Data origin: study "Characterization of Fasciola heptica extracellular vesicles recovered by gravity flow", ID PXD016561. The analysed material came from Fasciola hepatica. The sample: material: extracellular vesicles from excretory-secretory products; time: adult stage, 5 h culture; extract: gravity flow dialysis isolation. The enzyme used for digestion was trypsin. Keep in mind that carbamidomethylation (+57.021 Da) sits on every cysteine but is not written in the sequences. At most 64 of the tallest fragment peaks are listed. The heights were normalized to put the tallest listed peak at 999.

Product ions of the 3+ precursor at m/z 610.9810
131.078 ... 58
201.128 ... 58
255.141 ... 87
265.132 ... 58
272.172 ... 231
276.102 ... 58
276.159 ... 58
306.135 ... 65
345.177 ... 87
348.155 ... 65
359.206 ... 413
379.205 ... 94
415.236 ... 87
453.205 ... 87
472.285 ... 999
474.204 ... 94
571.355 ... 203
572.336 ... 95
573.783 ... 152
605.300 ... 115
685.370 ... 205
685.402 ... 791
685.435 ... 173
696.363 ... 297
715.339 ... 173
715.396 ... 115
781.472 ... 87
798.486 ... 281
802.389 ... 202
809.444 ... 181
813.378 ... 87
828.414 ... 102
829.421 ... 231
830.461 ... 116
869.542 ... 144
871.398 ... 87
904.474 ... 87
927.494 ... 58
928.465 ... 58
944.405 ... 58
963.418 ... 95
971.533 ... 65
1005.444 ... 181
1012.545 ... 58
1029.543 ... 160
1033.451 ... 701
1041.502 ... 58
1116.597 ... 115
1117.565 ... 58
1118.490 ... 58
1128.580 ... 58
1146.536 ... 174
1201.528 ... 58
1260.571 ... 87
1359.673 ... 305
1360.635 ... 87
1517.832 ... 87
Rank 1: GRMEQLSCAINVLSPR
Estimated probability: 0.99
Close rivals: none close
Chemical formula: C75H131N25O24S2
Calculated mass: 1829.9240 Da
Precursor error: -1.6 ppm
Intensity explained: 59%
Cleavages seen: 10 of 15
Measured neutral mass: 1829.921 Da
Stretches of unproven order: G1-M3, Q5-L6, C8-A9, P15-R16
What each peak is:
255.141,y2-NH3+
272.172,y2+
345.177,b3+
359.206,y3+
472.285,y4+
474.204,b4+
571.355,y5+
573.783,b10++
605.300,precursor-NH3+++
685.402,y6+
781.472,y7-NH3+
798.486,y7+
802.389,b7+
944.405,b8-H2O+
1029.543,y9+
1033.451,b9+
1116.597,y10+
1146.536,b10+
1260.571,b11+
1359.673,b12+